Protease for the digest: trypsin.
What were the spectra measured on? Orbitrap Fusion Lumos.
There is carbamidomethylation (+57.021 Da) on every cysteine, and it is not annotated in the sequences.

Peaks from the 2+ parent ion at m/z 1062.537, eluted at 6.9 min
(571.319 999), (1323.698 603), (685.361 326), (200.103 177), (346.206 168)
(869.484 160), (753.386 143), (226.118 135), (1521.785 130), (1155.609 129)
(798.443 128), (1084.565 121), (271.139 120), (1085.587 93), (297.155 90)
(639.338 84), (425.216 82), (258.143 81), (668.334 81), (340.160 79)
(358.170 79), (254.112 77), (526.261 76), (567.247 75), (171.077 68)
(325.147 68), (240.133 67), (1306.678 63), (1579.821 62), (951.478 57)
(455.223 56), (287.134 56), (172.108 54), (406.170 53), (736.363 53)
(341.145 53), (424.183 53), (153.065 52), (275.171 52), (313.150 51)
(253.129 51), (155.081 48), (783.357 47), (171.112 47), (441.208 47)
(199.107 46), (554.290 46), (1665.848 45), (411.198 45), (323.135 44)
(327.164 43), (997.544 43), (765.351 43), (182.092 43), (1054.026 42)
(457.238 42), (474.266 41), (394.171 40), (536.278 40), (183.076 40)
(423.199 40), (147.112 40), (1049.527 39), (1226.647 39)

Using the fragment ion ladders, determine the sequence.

The neutral mass calculated from the precursor m/z 1062.537 and charge 2+ is 2123.059 Da.

y series, C-terminal end first, starting from the mass of water plus a proton (19.018):
y1 147.112: +128.094 = K
y2 275.171: +128.059 = Q
y3 346.206: +71.035 = A
y4 474.266: +128.060 = Q
y5 571.319: +97.053 = P
y6 685.361: +114.042 = N
y7 798.443: +113.082 = L/I
y8 869.484: +71.041 = A
y9 997.544: +128.060 = Q
y10 1084.565: +87.021 = S
y11 1155.609: +71.044 = A
y12 1226.647: +71.038 = A
y13 1323.698: +97.051 = P
y15 1521.785: +198.087 = a gap, perhaps P + T
y17 1665.848: +144.063 = a gap, perhaps G + S
From the last y ion to the intact peptide (MH+): 458.22 = a gap, not read here

The b ions, taken from the N-terminus, build up from a proton (1.007):
b2 200.103: +199.096 = a gap, perhaps A + Q
b3 271.139: +71.036 = A
b4 358.170: +87.031 = S

Across the two ladders, b 358.170 to the complement of y 1665.848: 101.06 = T

Result: (199.096 Da)AST(144.063 Da)(198.087 Da)PAASQALNPQAQK, incomplete where a mass is shown. Each L may be isoleucine.

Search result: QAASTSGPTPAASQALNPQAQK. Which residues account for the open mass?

- QA: calculated 199.096, observed 199.096
- SG: calculated 144.053, observed 144.063
- PT: calculated 198.100, observed 198.087
Total: 2123.061 Da calculated, 2123.059 Da from the precursor.

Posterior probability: 0.99
Fragment annotation: 147.112 (y(1)) | 275.171 (y(2)) | 346.206 (y(3)) | 474.266 (y(4)) | 571.319 (y(5)) | 685.361 (y(6)) | 798.443 (y(7)) | 869.484 (y(8)) | 997.544 (y(9)) | 1084.565 (y(10)) | 1155.609 (y(11)) | 1226.647 (y(12)) | 1323.698 (y(13)) | 1521.785 (y(15)) | 1665.848 (y(17)) | 200.103 (b(2)) | 271.139 (b(3)) | 358.170 (b(4)) | 258.143 (y(2)-NH3) | 457.238 (y(4)-NH3) | 554.290 (y(5)-NH3) | 668.334 (y(6)-NH3) | 1306.678 (y(13)-NH3) | 182.092 (b(2)-H2O) | 183.076 (b(2)-NH3) | 253.129 (b(3)-H2O) | 254.112 (b(3)-NH3) | 340.160 (b(4)-H2O) | 341.145 (b(4)-NH3) | 441.208 (b(5)-H2O) | 783.357 (b(9)-H2O) | 172.108 (a(2)) | 1054.026 (precursor-NH3++) | 155.081 (int. GP) | 171.112 (int. PT-CO) | 199.107 (int. PT) | 226.118 (int. PQ) | 240.133 (int. PAA) | 287.134 (int. ASQ) | 297.155 (int. PQA) | 327.164 (int. PAAS) | 411.198 (int. NPQA) | 425.216 (int. PQAQ) | 455.223 (int. PAASQ) | 526.261 (int. PAASQA)